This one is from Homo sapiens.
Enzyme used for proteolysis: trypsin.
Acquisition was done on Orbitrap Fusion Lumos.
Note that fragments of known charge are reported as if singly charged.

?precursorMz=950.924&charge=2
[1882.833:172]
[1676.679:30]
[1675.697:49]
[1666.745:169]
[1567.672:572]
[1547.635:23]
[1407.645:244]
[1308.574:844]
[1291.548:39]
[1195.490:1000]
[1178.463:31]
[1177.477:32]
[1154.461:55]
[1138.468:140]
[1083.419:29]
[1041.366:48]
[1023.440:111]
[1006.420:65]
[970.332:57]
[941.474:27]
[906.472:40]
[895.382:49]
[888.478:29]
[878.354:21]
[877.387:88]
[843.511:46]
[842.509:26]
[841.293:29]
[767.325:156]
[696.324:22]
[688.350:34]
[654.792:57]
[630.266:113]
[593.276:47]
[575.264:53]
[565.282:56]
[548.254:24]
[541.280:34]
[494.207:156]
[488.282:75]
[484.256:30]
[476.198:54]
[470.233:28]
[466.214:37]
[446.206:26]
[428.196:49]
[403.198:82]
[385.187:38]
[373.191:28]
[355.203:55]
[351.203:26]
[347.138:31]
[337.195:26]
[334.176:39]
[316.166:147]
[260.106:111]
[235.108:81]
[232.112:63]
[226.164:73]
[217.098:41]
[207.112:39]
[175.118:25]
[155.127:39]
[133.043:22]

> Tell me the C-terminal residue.
Lysine, written K.

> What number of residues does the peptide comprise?
Residue count: 16.

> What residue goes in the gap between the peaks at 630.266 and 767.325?
Measured gap 137.059 versus residue mass 137.059: a match to histidine (H).

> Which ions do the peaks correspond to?
155.13 y1, 226.16 y2, 355.20 y3, 470.23 y4, 630.27 y5, 767.33 y6, 895.38 y7, 1023.44 y8, 1138.47 y9, 1195.49 y10, 1308.57 y11, 654.79 y11(2+), 1407.65 y12, 1567.67 y13, 1666.75 y14, 877.39 y15(2+), 235.11 b2, 334.18 b3, 494.21 b4, 593.28 b5, 1675.70 b14, 337.20 y3-H2O, 878.35 y7-NH3, 1006.42 y8-NH3, 1177.48 y10-H2O, 1178.46 y10-NH3, 1291.55 y11-NH3, 217.10 b2-H2O, 316.17 b3-H2O, 476.20 b4-H2O, 575.26 b5-H2O, 688.35 b6-H2O, 207.11 a2, 466.21 a4, 565.28 a5, 232.11 internal-VC[Carbamidomethyl]-CO, 260.11 internal-VC[Carbamidomethyl], 347.14 internal-SVC[Carbamidomethyl], 373.19 internal-C[Carbamidomethyl]VL, 446.21 internal-SVC[Carbamidomethyl]V, 133.04 immonium C(cam)

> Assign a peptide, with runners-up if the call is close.
  FSVC[Carbamidomethyl]VLGDQQHC[Carbamidomethyl]DEAK[Label:13C(6)15N(2)] (0.99)

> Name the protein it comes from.
Large ribosomal subunit protein uL1 (RPL10A, P62906), residues 63 to 78.

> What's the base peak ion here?
Ion y10 is the peak at m/z 1195.490: the last 10 residues (GDQQHCDEAK), charge 1+.